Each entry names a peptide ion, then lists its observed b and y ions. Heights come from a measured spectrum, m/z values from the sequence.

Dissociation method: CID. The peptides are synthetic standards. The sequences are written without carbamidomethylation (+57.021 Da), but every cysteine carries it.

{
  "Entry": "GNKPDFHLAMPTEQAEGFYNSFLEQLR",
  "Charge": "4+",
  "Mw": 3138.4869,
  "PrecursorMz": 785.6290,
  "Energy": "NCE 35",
  "peaks": [
  {"mz": 288.203, "intensity": 8, "label": "y2"},
  {"mz": 329.698, "intensity": 2, "label": "y5^2+"},
  {"mz": 398.690, "intensity": 2, "label": "b7^2+"},
  {"mz": 403.232, "intensity": 4, "label": "y6^2+"},
  {"mz": 416.262, "intensity": 22, "label": "y3"},
  {"mz": 446.748, "intensity": 2, "label": "y7^2+"},
  {"mz": 455.233, "intensity": 3, "label": "b8^2+"},
  {"mz": 490.751, "intensity": 5, "label": "b9^2+"},
  {"mz": 503.769, "intensity": 3, "label": "y8^2+"},
  {"mz": 512.246, "intensity": 8, "label": "b5"},
  {"mz": 522.917, "intensity": 2, "label": "b14^3+"},
  {"mz": 545.304, "intensity": 58, "label": "y4"},
  {"mz": 546.596, "intensity": 22, "label": "b15^3+"},
  {"mz": 556.271, "intensity": 22, "label": "b10^2+"},
  {"mz": 585.301, "intensity": 12, "label": "y9^2+"},
  {"mz": 589.610, "intensity": 6, "label": "b16^3+"},
  {"mz": 604.798, "intensity": 2, "label": "b11^2+"},
  {"mz": 608.618, "intensity": 11, "label": "b17^3+"},
  {"mz": 655.322, "intensity": 4, "label": "b12^2+"},
  {"mz": 657.640, "intensity": 12, "label": "b18^3+"},
  {"mz": 658.388, "intensity": 64, "label": "y5"},
  {"mz": 659.315, "intensity": 18, "label": "b6"},
  {"mz": 687.346, "intensity": 10, "label": "y11^2+"},
  {"mz": 711.995, "intensity": 43, "label": "b19^3+"},
  {"mz": 719.843, "intensity": 6, "label": "b13^2+"},
  {"mz": 750.009, "intensity": 28, "label": "b20^3+"},
  {"mz": 751.867, "intensity": 7, "label": "y12^2+"},
  {"mz": 796.374, "intensity": 2, "label": "b7"},
  {"mz": 805.457, "intensity": 26, "label": "y6"},
  {"mz": 819.391, "intensity": 14, "label": "b15^2+"},
  {"mz": 828.043, "intensity": 30, "label": "b22^3+"},
  {"mz": 851.415, "intensity": 1, "label": "y14^2+"},
  {"mz": 865.737, "intensity": 2, "label": "b23^3+"},
  {"mz": 876.757, "intensity": 7, "label": "y22^3+"},
  {"mz": 883.912, "intensity": 25, "label": "b16^2+"},
  {"mz": 892.489, "intensity": 23, "label": "y7"},
  {"mz": 908.751, "intensity": 50, "label": "b24^3+"},
  {"mz": 909.458, "intensity": 8, "label": "b8"},
  {"mz": 912.423, "intensity": 48, "label": "b17^2+"},
  {"mz": 915.099, "intensity": 2, "label": "y23^3+"},
  {"mz": 947.450, "intensity": 2, "label": "y24^3+"},
  {"mz": 951.438, "intensity": 37, "label": "b25^3+"},
  {"mz": 966.460, "intensity": 1, "label": "y16^2+"},
  {"mz": 980.495, "intensity": 9, "label": "b9"},
  {"mz": 985.957, "intensity": 50, "label": "b18^2+"},
  {"mz": 989.132, "intensity": 100, "label": "b26^3+"},
  {"mz": 990.148, "intensity": 27, "label": "y25^3+"},
  {"mz": 1006.532, "intensity": 38, "label": "y8"},
  {"mz": 1014.987, "intensity": 2, "label": "y17^2+"},
  {"mz": 1067.489, "intensity": 19, "label": "b19^2+"},
  {"mz": 1111.535, "intensity": 5, "label": "b10"},
  {"mz": 1124.510, "intensity": 12, "label": "b20^2+"},
  {"mz": 1168.026, "intensity": 10, "label": "b21^2+"},
  {"mz": 1169.595, "intensity": 18, "label": "y9"},
  {"mz": 1241.560, "intensity": 7, "label": "b22^2+"},
  {"mz": 1298.102, "intensity": 4, "label": "b23^2+"},
  {"mz": 1316.663, "intensity": 2, "label": "y10"},
  {"mz": 1373.685, "intensity": 3, "label": "y11"}
]
}

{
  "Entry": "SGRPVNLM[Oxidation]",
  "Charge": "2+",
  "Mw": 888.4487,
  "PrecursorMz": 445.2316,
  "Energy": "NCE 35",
  "peaks": [
  {"mz": 166.053, "intensity": 38, "label": "y1"},
  {"mz": 199.611, "intensity": 2, "label": "b4^2+"},
  {"mz": 249.145, "intensity": 1, "label": "b5^2+"},
  {"mz": 279.137, "intensity": 48, "label": "y2"},
  {"mz": 301.162, "intensity": 4, "label": "b3"},
  {"mz": 362.709, "intensity": 14, "label": "b7^2+"},
  {"mz": 373.205, "intensity": 4, "label": "y6^2+"},
  {"mz": 393.180, "intensity": 32, "label": "y3"},
  {"mz": 398.215, "intensity": 3, "label": "b4"},
  {"mz": 497.283, "intensity": 47, "label": "b5"},
  {"mz": 589.301, "intensity": 7, "label": "y5"},
  {"mz": 611.326, "intensity": 55, "label": "b6"},
  {"mz": 724.410, "intensity": 100, "label": "b7"}
]
}

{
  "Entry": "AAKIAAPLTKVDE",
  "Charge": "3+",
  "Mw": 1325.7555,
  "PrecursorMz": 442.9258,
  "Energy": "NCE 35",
  "peaks": [
  {"mz": 143.081, "intensity": 1, "label": "b2"},
  {"mz": 148.060, "intensity": 4, "label": "y1"},
  {"mz": 263.087, "intensity": 2, "label": "y2"},
  {"mz": 263.671, "intensity": 8, "label": "b6^2+"},
  {"mz": 296.153, "intensity": 5, "label": "y5^2+"},
  {"mz": 312.197, "intensity": 50, "label": "b7^2+"},
  {"mz": 368.739, "intensity": 15, "label": "b8^2+"},
  {"mz": 384.261, "intensity": 7, "label": "b4"},
  {"mz": 401.221, "intensity": 100, "label": "y7^2+"},
  {"mz": 419.263, "intensity": 9, "label": "b9^2+"},
  {"mz": 436.740, "intensity": 19, "label": "y8^2+"},
  {"mz": 455.298, "intensity": 3, "label": "b5"},
  {"mz": 483.311, "intensity": 3, "label": "b10^2+"},
  {"mz": 490.251, "intensity": 7, "label": "y4"},
  {"mz": 526.335, "intensity": 62, "label": "b6"},
  {"mz": 528.800, "intensity": 2, "label": "y10^2+"},
  {"mz": 532.845, "intensity": 7, "label": "b11^2+"},
  {"mz": 590.358, "intensity": 20, "label": "b12^2+"},
  {"mz": 591.298, "intensity": 46, "label": "y5"},
  {"mz": 623.388, "intensity": 3, "label": "b7"},
  {"mz": 628.366, "intensity": 2, "label": "y12^2+"},
  {"mz": 704.383, "intensity": 10, "label": "y6"},
  {"mz": 736.472, "intensity": 3, "label": "b8"},
  {"mz": 801.435, "intensity": 5, "label": "y7"}
]
}